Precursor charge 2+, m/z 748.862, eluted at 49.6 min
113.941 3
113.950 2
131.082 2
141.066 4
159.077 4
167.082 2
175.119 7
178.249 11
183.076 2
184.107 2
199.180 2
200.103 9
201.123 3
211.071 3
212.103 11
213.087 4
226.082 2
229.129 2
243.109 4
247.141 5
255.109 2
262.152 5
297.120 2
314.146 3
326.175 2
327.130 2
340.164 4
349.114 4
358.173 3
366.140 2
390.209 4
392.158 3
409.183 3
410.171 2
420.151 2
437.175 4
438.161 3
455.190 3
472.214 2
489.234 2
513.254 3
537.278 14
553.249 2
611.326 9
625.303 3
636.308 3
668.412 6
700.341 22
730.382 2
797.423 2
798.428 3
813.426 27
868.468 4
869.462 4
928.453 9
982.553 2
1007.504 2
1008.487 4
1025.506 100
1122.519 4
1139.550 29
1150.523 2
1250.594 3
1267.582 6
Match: GTAQNPDIYFQSR
Probability: 0.99
PTMs: none
Formula: C65H97N19O22
Matched intensity: 73%
Backbone bonds with an ion: 10 of 12
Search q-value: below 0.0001
Labelled peaks:
a(2)	131.082
b(2)-H2O	141.066
b(2)	159.077
y(1)	175.119
internal AQ	200.103
b(3)-H2O	212.103
internal PD	213.087
internal QN	243.109
y(2)	262.152
internal AQN	314.146
internal NPD	327.130
b(4)-H2O	340.164
b(4)	358.173
y(3)	390.209
b(5)-NH3	455.190
b(5)	472.214
internal PDIY	489.234
y(8)^2+	513.254
y(4)	537.278
y(10)-H2O^2+	625.303
y(5)	700.341
y(6)	813.426
y(7)	928.453
y(8)-H2O	1007.504
y(8)-NH3	1008.487
y(8)	1025.506
y(9)-NH3	1122.519
y(9)	1139.550
y(10)-NH3	1250.594

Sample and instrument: Sample species: Moorella thermoacetica ATCC 39073. Sample details: strain: ATCC 39073. The proteins underwent trypsin digestion. The fragmentation method was HCD, and the measurements were made on Orbitrap Fusion Lumos.